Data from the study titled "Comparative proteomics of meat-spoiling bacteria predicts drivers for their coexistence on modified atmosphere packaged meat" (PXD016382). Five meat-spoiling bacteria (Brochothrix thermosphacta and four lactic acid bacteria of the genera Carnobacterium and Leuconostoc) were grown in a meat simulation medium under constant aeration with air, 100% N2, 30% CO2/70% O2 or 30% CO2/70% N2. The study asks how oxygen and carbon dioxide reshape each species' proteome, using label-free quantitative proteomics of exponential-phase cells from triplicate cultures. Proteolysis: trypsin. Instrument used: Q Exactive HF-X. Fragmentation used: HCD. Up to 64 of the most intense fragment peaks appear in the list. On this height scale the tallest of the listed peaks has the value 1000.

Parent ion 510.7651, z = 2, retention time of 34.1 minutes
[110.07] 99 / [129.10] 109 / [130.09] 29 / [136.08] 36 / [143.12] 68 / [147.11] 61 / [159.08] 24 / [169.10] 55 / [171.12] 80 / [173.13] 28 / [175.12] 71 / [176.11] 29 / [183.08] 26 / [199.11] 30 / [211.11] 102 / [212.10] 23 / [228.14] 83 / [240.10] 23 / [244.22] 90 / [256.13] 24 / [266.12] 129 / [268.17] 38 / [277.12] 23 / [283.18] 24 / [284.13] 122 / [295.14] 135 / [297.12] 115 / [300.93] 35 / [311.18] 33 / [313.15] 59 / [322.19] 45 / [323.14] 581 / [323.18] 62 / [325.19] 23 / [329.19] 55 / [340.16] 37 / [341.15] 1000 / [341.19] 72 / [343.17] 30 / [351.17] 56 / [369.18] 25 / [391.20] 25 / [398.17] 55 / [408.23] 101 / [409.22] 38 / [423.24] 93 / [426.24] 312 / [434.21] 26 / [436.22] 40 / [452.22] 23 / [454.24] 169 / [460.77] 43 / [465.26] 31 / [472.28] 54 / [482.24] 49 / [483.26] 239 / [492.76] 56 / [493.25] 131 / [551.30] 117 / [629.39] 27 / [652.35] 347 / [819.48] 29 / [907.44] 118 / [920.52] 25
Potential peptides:
#1 LD[Dehydrated]GTTQTFR [likely, 80%]
#2 LDGT[Dehydrated]TQTFR [long shot, 5%]
The fragments leave the site open.
Interpreted peaks for the leading candidate:
y1+ 175.12
y2+ 322.19
y3+ 423.24
y4+ 551.30
y5+ 652.35
y8+ 907.44
b2+ 211.11
b4+ 369.18
b4-H2O+ 351.17
b5-H2O+ 452.22
a4+ 341.19